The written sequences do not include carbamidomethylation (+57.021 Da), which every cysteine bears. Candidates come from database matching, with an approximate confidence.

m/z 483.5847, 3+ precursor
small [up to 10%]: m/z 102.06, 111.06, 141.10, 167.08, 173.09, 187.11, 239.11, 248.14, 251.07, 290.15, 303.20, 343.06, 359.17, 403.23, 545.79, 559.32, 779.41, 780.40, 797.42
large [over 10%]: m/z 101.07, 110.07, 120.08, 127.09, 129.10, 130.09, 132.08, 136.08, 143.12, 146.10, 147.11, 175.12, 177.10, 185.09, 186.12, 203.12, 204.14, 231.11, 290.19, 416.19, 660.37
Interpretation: [Delta:H(2)C(2)]-FGQGVHHTAGQVGK
Est. probability: 0.90
Explained intensity: 73%
Bonds covered: 9 of 13
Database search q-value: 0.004
From protein: Suprabasin (SBSN, Q6UWP8)
Organism: Homo sapiens
Order not shown by the fragments: F1-G2, V5-H6, A9-Q11
Peak labels: 101.07 -> immonium Q; 110.07 -> immonium H; 120.08 -> immonium F; 129.10 -> y1-H2O+; 130.09 -> y1-NH3+; 146.10 -> a1+; 147.11 -> y1+; 173.09 -> internal TA; 186.12 -> y2-H2O+; 187.11 -> y2-NH3+; 203.12 -> a2+; 204.14 -> y2+; 231.11 -> b2+; 239.11 -> internal HT; 303.20 -> y3+; 359.17 -> b3+; 416.19 -> b4+; 545.79 -> y11++; 559.32 -> y6+; 660.37 -> y7+; 779.41 -> y8-H2O+; 780.40 -> y8-NH3+; 797.42 -> y8+

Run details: organism=Homo sapiens. The study evaluates tape stripping of the stratum corneum as a non-invasive way to profile the skin proteome in actinic keratosis. Tape strips from lesional and normal skin of five patients were analysed by label-free LC-MS/MS, each in two technical replicate injections. Sample details: material: skin stratum corneum (tape strip); clinical group: normal skin. Proteolysis was carried out with trypsin. Instrument: Q Exactive; fragmentation: HCD.